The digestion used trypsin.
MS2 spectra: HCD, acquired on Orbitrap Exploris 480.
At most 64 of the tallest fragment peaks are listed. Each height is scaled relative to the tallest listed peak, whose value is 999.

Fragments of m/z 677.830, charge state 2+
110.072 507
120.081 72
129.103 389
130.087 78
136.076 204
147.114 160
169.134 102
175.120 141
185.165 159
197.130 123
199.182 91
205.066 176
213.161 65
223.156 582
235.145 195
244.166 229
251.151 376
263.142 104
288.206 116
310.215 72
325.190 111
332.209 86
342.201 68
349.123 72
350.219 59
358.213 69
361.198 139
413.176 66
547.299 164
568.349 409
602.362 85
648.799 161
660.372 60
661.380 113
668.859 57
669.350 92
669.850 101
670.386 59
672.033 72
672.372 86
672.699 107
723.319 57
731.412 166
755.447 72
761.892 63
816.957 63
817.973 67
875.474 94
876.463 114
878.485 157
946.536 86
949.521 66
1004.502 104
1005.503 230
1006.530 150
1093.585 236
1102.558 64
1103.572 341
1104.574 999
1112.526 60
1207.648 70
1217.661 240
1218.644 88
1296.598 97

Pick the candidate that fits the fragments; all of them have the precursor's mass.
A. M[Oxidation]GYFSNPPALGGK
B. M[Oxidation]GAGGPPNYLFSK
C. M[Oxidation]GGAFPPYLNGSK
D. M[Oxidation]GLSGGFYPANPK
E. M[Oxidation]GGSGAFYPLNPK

Candidate E.

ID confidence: 99%
Assignments: 147.11 is y1+ | 244.17 is y2+ | 358.21 is y3+ | 568.35 is y5+ | 731.41 is y6+ | 878.49 is y7+ | 949.52 is y8+ | 1006.53 is y9+ | 1093.59 is y10+ | 547.30 is y10++ | 205.07 is b2+ | 349.12 is b4+ | 129.10 is y1-H2O+ | 130.09 is y1-NH3+ | 723.32 is b8-CH4SO+ | 325.19 is int(PLN) | 120.08 is imm. F | 136.08 is imm. Y